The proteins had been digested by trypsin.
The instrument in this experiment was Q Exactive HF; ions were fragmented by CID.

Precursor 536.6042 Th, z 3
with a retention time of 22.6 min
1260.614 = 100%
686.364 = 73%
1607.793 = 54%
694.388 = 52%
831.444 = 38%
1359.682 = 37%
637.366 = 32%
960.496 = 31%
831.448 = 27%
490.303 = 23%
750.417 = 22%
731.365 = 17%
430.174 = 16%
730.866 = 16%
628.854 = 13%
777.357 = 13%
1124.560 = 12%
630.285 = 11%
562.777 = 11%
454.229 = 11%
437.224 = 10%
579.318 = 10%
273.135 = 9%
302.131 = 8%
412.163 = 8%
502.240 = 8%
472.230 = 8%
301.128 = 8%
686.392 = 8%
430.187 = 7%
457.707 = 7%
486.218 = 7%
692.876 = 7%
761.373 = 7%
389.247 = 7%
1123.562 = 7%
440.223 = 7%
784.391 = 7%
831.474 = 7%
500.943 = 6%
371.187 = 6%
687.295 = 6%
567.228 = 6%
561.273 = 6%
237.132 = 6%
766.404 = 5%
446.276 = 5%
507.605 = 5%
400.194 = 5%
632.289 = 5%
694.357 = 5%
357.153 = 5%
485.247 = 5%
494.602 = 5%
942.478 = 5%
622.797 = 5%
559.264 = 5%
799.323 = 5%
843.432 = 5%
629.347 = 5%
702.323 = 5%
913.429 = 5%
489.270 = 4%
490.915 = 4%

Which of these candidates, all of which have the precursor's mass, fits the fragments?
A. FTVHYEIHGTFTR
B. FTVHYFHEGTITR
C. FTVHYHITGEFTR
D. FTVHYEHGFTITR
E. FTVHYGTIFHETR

(D)
How many b and y ions does each candidate match? 8 for A, 8 for B, 6 for C, 14 for D and 6 for E.

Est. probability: 0.99
Peak assignments: {"y3+": 389.25, "y4+": 490.30, "y5+": 637.37, "y6+": 694.39, "y7+": 831.45, "y8+": 960.50, "y9+": 1123.56, "y10+": 1260.61, "y11+": 1359.68, "y12++": 730.87, "b4+": 485.25, "b6+": 777.36, "b7++": 457.71, "b8++": 486.22, "y8-H2O+": 942.48, "y8-NH3++": 472.23, "p+": 1607.79, "internal VH": 237.13, "internal HY-CO": 273.14, "internal HY": 301.13, "internal HYE-H2O": 412.16, "internal HYE": 430.17, "internal HYEH": 567.23, "y12++ isotope": 731.37}